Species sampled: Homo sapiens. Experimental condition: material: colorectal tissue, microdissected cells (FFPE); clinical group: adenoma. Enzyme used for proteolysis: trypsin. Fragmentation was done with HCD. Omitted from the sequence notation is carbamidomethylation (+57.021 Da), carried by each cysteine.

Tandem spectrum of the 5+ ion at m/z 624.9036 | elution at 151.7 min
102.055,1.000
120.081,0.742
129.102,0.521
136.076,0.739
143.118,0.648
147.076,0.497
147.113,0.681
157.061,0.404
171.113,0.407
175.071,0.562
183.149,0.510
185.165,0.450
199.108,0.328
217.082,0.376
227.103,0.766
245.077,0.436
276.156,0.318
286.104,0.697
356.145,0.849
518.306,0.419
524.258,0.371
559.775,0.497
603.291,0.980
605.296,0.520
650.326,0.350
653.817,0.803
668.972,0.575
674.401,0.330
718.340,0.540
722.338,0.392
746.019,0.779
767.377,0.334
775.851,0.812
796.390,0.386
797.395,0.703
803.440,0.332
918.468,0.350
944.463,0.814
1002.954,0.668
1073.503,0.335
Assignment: VLDNYLTSPLPEEVDETSAEDEGVSQRK
Est. probability: 0.90
Modified residues: none
Chemical formula: C132H210N34O53
Calculated monoisotopic mass: 3119.4782 Da
Explained intensity: 60%
Bond coverage: 13 of 27
Protein match: Chloride intracellular channel protein 1 (CLIC1, O00299)
Protein positions: 139-166
Stretches of unproven order: V1-Y5, L6-L10, P11-V14, G23-V24, S25-R27
Fragment annotation:
102.055: Imm-E
129.102: y1-H2O
136.076: Imm-Y
147.113: y1
185.165: a2
199.108: internal-PE-CO
217.082: internal-DE-CO
227.103: internal-PE
245.077: internal-DE
356.145: internal-PEE
518.306: y4
524.258: y9^2
559.775: y10^2
603.291: y11^2
605.296: b5
653.817: y12^2
668.972: y18^3
674.401: y6
718.340: y13^2
775.851: y14^2
803.440: y7
918.468: y8
1002.954: y18^2